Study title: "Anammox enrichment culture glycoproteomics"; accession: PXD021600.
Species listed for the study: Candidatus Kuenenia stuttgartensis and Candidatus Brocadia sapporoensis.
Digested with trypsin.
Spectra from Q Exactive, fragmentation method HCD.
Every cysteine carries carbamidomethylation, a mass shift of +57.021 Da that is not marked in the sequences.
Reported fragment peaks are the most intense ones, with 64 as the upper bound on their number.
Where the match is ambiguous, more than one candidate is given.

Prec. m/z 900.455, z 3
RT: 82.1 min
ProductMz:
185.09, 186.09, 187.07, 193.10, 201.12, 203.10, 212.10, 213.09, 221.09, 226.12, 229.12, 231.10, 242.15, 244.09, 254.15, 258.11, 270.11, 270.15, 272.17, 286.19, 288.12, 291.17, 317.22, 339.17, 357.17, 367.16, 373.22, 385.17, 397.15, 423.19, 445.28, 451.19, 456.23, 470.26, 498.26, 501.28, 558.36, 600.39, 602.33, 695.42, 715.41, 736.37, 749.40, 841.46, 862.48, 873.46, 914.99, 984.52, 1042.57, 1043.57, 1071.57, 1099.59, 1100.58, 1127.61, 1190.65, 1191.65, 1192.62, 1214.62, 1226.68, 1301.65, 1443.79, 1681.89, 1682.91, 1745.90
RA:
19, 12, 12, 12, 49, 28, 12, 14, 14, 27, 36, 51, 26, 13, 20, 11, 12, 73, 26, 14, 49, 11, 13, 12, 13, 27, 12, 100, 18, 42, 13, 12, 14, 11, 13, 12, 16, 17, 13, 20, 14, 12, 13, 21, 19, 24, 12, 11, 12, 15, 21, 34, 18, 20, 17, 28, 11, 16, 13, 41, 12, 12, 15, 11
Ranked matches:
1. TEGYVGAEFPQM(ox)VVSMNKDNVIVR	55%
2. TEGYVGAEFPQMVVSM(ox)NKDNVIVR	35%
The doubt is over which residue is modified.
Observed mass: 2698.343 Da
What each peak is (first sequence): b2 = 231.10; b3 = 288.12; a4 = 423.19; a2 = 203.10; y15++ = 873.46; y9-NH3 = 1071.57; y15-CH4SO++ = 841.46; y5 = 600.39; b2-H2O = 213.09; y6 = 715.41; b4 = 451.19; y15 = 1745.90